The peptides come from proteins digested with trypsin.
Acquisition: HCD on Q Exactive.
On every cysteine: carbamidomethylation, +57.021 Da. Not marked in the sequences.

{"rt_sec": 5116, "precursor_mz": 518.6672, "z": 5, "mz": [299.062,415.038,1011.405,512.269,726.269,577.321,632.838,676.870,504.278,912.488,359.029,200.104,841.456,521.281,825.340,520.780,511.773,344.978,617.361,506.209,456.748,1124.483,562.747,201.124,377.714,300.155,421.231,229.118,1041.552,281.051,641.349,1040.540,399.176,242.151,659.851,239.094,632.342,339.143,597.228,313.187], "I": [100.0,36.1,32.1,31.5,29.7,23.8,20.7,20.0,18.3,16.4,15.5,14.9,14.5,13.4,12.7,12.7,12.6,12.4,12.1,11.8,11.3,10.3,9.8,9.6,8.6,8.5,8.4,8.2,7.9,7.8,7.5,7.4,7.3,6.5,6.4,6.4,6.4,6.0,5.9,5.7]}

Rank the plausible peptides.
SNHEEEVADLLAQIQASHITVER
Confidence: firm, 99%

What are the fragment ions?
200.104: int AQ, 201.124: int TV, 229.118: int EV, 242.151: int QI, 300.155: int EVA, 313.187: int LAQ, 339.143: b3, 377.714: y6++, 421.231: y7++, 456.748: y8++, 504.278: y4, 506.209: b9++, 511.773: y9-H2O++, 512.269: y9-NH3++, 520.780: y9++, 521.281: y9++ isotope, 562.747: b10++, 577.321: y10++, 597.228: b5, 617.361: y5, 632.342: y11-H2O++, 632.838: y11-NH3++, 641.349: y11++, 676.870: y12++, 726.269: b6, 825.340: b7, 841.456: y7, 912.488: y8, 1011.405: b9, 1040.540: y9, 1041.552: y9 isotope, 1124.483: b10

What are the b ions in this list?
b3, b5, b6, b7, b9 and b10.

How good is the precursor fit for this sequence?
Against the calculated m/z of 518.6639, the error is +6.4 ppm.